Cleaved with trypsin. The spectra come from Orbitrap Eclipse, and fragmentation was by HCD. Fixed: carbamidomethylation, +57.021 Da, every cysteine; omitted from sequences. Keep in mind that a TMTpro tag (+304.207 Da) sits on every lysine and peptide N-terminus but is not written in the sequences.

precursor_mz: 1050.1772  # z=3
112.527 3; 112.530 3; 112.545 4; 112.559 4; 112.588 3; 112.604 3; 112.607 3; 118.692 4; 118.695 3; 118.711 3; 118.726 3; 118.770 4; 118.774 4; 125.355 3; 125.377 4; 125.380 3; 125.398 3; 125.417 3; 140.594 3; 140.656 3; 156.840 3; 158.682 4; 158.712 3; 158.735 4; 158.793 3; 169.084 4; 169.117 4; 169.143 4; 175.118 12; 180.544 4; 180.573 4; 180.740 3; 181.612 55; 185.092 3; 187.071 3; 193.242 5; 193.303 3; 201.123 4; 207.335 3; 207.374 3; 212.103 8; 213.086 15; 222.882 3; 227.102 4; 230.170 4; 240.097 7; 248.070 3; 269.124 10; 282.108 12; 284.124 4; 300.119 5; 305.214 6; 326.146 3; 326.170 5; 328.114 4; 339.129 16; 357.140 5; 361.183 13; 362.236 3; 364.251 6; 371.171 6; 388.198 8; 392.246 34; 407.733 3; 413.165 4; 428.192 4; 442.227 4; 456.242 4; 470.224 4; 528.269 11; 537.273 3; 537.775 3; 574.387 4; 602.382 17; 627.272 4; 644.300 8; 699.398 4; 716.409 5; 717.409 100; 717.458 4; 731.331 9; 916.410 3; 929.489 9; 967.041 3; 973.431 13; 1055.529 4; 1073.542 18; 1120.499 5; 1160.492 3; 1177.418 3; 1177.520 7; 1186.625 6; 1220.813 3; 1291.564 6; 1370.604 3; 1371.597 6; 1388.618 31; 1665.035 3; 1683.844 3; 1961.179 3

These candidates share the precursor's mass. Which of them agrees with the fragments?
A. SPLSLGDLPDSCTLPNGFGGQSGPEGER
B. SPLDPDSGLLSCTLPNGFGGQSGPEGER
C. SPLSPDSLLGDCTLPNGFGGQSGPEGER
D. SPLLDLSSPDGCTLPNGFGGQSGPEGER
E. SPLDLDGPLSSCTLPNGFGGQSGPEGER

Final answer: B, SPLDPDSGLLSCTLPNGFGGQSGPEGER.

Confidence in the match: confident
Peaks accounted for: 175.118 is y_1 | 361.183 is y_3 | 644.300 is y_6 | 731.331 is y_7 | 916.410 is y_9 | 973.431 is y_10 | 1120.499 is y_11 | 1177.520 is y_12 | 1291.564 is y_13 | 1388.618 is y_14 | 392.246 is b_1 | 602.382 is b_3 | 717.409 is b_4 | 929.489 is b_6 | 1073.542 is b_8 | 1186.625 is b_9 | 627.272 is y_6-NH3 | 1160.492 is y_12-NH3 | 1370.604 is y_14-H2O | 1371.597 is y_14-NH3 | 699.398 is b_4-H2O | 1055.529 is b_8-H2O | 364.251 is a_1 | 574.387 is a_3 | 185.092 is int. DP-CO | 187.071 is int. EG | 201.123 is int. LS | 212.103 is int. PN | 213.086 is int. DP | 227.102 is int. PE | 248.070 is int. SC | 269.124 is int. PNG | 282.108 is int. PDS-H2O | 284.124 is int. GPE | 300.119 is int. PDS | 326.170 is int. PLD | 328.114 is int. DPD | 357.140 is int. PDSG | 413.165 is int. PEGE | 470.224 is int. PDSGL | 305.214 is whole tag